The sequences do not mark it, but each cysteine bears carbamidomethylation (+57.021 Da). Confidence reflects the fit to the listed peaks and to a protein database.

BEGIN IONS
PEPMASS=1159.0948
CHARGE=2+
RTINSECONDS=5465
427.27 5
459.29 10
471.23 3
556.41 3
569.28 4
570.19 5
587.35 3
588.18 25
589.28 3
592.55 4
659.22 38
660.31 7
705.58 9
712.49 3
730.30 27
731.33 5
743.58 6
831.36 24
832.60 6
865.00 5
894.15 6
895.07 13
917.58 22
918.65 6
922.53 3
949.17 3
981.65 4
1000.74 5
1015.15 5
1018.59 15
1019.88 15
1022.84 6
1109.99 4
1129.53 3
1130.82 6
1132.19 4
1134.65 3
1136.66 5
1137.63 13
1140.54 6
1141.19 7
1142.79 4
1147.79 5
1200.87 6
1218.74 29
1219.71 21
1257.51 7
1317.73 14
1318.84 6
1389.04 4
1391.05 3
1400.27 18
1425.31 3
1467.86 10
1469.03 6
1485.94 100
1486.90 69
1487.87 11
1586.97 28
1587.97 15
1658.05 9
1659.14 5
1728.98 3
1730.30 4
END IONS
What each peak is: 592.55 y5 | 705.58 y6 +I | 917.58 y8 +PD | 1018.59 y9 +T | 1147.79 y10 +E | 1218.74 y11 +A | 1317.73 y12 +V | 659.22 y12(2+) | 1485.94 y14 +PA | 743.58 y14(2+) | 1586.97 y15 +T | 1658.05 y16 +A | 1728.98 y17 +A | 865.00 y17(2+) | 1022.84 y19(2+) +WE | 1467.86 y14-H2O | 918.65 y8 isotope | 1219.71 y11 isotope | 1318.84 y12 isotope | 1469.03 y14-H2O isotope | 1486.90 y14 isotope | 1587.97 y15 isotope | 1659.14 y16 isotope
Putative IDs:
* (carb)-TEWEAATPAVAETPDIKLFGK: 0.85
Elemental formula: C105H161N25O34 | Monoisotopic mass: 2316.1638 Da | Precursor mass error: +4.9 ppm | Share of listed intensity explained: 59% | Cleavages seen: 12 of 20 | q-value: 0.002 | Protein: Small ribosomal subunit protein uS7 (Rps5, P97461) | Protein positions: 2-22 | Observed mass: 2316.175 Da

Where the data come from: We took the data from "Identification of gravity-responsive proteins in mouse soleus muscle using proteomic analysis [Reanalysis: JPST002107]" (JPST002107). Origin (species): Mus musculus. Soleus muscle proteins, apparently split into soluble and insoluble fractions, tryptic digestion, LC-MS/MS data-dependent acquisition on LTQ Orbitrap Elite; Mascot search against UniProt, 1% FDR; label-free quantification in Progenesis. Digestion of the proteins employed trypsin. Data were collected with CID fragmentation on LTQ Orbitrap Elite. Fragment tolerance: 0.5 m/z.